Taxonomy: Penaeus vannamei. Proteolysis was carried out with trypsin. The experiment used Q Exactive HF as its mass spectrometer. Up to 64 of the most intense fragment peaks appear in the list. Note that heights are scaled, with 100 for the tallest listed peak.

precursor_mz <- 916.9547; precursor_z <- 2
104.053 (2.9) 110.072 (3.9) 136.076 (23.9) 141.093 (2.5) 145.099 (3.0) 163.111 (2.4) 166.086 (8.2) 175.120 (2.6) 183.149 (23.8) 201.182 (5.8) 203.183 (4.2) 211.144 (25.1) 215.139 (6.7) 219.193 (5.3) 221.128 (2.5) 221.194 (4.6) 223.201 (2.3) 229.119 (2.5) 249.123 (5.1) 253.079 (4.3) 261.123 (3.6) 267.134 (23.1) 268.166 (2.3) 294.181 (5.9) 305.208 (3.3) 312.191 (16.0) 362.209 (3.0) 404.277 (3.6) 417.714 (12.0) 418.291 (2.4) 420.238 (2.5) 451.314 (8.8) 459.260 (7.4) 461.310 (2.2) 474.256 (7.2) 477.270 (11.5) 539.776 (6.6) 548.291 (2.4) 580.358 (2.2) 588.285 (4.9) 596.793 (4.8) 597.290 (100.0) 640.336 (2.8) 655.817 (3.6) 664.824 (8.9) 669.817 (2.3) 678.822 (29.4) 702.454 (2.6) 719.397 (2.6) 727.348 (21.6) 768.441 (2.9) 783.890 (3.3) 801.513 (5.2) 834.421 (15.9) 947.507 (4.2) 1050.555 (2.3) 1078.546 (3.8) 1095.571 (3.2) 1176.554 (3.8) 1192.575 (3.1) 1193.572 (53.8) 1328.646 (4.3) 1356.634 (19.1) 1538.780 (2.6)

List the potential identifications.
{"(itraq8)-REEDLMDYPLTF": "confident"}

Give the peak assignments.
104.053 immonium M
136.076 immonium Y
166.086 y1
183.149 internal-PL-CO
211.144 internal-PL
215.139 internal-LT
229.119 internal-DL
249.123 y2-H2O
261.123 internal-YP
267.134 y2
294.181 internal-PLT-H2O
312.191 internal-PLT
362.209 y3-H2O
459.260 y4-H2O
461.310 b1
477.270 y4
539.776 b6++
588.285 b7-H2O++
597.290 b7++
640.336 y5
669.817 b8-H2O++
678.822 b8++
719.397 b3
727.348 b9++
783.890 b10++
834.421 b4
947.507 b5
1050.555 a6
1078.546 b6
1176.554 b7-NH3
1193.572 b7
1328.646 a8
1356.634 b8